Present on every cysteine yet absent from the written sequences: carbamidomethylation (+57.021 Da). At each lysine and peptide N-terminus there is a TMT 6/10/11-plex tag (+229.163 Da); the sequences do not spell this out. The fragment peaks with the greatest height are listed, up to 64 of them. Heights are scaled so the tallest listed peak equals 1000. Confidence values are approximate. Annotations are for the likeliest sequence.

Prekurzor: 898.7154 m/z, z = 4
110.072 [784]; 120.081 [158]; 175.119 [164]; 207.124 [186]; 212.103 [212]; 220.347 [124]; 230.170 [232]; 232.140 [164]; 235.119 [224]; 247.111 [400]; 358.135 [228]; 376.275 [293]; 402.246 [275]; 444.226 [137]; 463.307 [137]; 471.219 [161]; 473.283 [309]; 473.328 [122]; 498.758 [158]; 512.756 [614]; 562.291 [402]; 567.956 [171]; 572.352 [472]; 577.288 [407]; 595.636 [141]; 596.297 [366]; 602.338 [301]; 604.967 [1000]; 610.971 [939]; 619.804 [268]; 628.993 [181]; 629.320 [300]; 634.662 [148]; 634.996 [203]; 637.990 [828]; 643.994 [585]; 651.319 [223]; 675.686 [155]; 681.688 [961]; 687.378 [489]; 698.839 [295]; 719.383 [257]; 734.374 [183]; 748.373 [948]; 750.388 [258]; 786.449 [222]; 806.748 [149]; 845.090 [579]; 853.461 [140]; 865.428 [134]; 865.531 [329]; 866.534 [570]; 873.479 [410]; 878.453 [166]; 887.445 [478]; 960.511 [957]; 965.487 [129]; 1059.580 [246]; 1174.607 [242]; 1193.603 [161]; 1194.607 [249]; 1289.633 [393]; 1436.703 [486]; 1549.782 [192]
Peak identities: [(175.119, "y1 +R"), (232.140, "y2 +G"), (402.246, "y4 +GL"), (473.283, "y5 +A"), (572.352, "y6 +V"), (687.378, "y7 +D"), (786.449, "y8 +V"), (873.479, "y9 +S"), (960.511, "y10 +S"), (1059.580, "y11 +V"), (1174.607, "y12 +D"), (1289.633, "y13 +D"), (1436.703, "y14 +F"), (1549.782, "y15 +L"), (651.319, "b3 +EYE"), (750.388, "b4 +V"), (887.445, "b5 +H"), (444.226, "b5^2"), (512.756, "b6^2 +H"), (562.291, "b7^2 +V"), (619.804, "b8^2 +D"), (698.839, "b10^2 +TG"), (748.373, "b11^2 +V"), (865.428, "b13^2 +PH"), (577.288, "b13^3"), (610.971, "b14^3 +T"), (965.487, "b15^2 +V"), (643.994, "b15^3"), (681.688, "b16^3 +L"), (719.383, "b17^3 +L"), (806.748, "b19^3 +FD"), (845.090, "b20^3 +D"), (207.124, "internal-PH-CO"), (235.119, "internal-PH"), (110.072, "Imm-H"), (120.081, "Imm-F"), (230.170, "cleaved tag")]
Candidate sequences: {"EYEVHHVDTGVPHTVLLFDDVSSVDVAGLGR": 0.99}
Chemical formula: C157[13C]4H248N41[15N]O51 | Calculated monoisotopic mass: 3590.8208 Da | Precursor error: +3.2 ppm | Share of listed intensity explained: 66% | Cleavages seen: 25 of 30 | Taxon: Oceanidesulfovibrio marinus

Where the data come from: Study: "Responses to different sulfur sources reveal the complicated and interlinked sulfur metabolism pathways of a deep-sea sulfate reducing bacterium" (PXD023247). Origin (species): Oceanidesulfovibrio marinus. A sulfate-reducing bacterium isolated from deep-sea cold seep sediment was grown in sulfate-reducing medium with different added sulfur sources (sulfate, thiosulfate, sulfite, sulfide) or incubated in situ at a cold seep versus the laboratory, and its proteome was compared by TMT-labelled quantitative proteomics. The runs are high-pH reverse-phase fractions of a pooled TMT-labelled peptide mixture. The sample: run type: fraction series; strain: CS1; material: cells. Protein cleavage by trypsin. Spectra were recorded on Q Exactive Plus using HCD fragmentation.